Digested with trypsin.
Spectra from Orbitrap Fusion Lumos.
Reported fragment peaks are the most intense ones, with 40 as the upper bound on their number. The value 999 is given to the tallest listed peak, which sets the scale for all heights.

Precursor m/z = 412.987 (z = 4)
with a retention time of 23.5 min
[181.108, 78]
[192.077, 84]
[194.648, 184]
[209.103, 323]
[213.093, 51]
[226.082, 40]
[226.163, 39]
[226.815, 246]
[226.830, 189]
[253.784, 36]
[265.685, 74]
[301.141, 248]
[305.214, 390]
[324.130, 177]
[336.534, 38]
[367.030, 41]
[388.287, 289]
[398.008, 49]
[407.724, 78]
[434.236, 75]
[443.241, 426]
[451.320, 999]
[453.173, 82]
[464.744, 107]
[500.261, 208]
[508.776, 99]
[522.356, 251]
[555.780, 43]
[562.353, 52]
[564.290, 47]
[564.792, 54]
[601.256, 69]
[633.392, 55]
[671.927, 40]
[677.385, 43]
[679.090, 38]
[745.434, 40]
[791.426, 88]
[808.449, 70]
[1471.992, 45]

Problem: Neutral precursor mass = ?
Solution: 1647.919 Da, the result of (m/z minus 1.00728) times 4.

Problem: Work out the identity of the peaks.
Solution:
m/z 451.320: y1 +K(+304.21)
m/z 226.163: y1++
m/z 522.356: y2 +A
m/z 209.103: b2 +AH
m/z 324.130: b3 +D
m/z 453.173: b4 +E
m/z 443.241: b5++ +K(+304.21)
m/z 500.261: b6++ +N
m/z 564.290: b7++ +Q
m/z 633.392: y3-NH3
m/z 434.236: b5-H2O++
m/z 555.780: b7-NH3++
m/z 181.108: a2
m/z 562.353: int(EK(+304.21))
m/z 791.426: int(DEK(+304.21)N)
m/z 305.214: intact tag
m/z 564.792: b7++ M+1

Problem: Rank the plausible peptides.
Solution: AHDEK(+304.21)NQAK(+304.21) [high, 99%]

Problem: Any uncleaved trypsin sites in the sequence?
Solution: 1, located after K5.

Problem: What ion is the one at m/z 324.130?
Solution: You are looking at b3 at m/z 324.130, which corresponds to the first 3 residues (AHD), charge 1+.

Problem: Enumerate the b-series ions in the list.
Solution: b2, b3, b4, b5, b6 and b7.